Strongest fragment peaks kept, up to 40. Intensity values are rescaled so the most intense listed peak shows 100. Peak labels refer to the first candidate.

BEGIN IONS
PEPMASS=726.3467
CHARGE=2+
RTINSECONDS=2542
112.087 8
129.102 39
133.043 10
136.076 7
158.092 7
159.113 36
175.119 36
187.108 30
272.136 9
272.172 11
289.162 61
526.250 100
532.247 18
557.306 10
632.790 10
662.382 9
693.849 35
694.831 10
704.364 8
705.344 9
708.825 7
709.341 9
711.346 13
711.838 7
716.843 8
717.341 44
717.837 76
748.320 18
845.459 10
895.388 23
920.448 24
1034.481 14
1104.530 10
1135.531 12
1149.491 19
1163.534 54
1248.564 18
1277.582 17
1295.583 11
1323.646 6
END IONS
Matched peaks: 175.119 y1 +R, 289.162 y2 +N, 532.247 y4 +NE, 748.320 y6 +SE, 895.388 y7 +F, 526.250 y8++ +R, 187.108 b2 +SV, 557.306 b5 +VDR, 920.448 b8 +FSE, 1034.481 b9 +N, 1163.534 b10 +E, 1277.582 b11 +N, 158.092 y1-NH3, 272.136 y2-NH3, 1149.491 y9-NH3, 1248.564 y10-NH3, 159.113 a2, 1135.531 a10, 717.341 prec-H2O++, 717.837 prec-NH3++, 112.087 imm R-NH3
Likeliest peptide: SVVDRFSENENR (high, 99%)
Modified residues: none
Chemical formula: C59H94N20O23
Theoretical neutral mass: 1450.6801 Da
Mass error: -0.8 ppm
Share of listed intensity explained: 74%
Bonds covered: 8 of 11
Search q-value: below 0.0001
Order taken from the database: S1-V2, V3-D4, S7-E8

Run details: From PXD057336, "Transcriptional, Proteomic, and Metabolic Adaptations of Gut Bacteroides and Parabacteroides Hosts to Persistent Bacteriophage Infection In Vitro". The digestion used trypsin. MS instrument: Orbitrap Exploris 480 | fragmentation: HCD.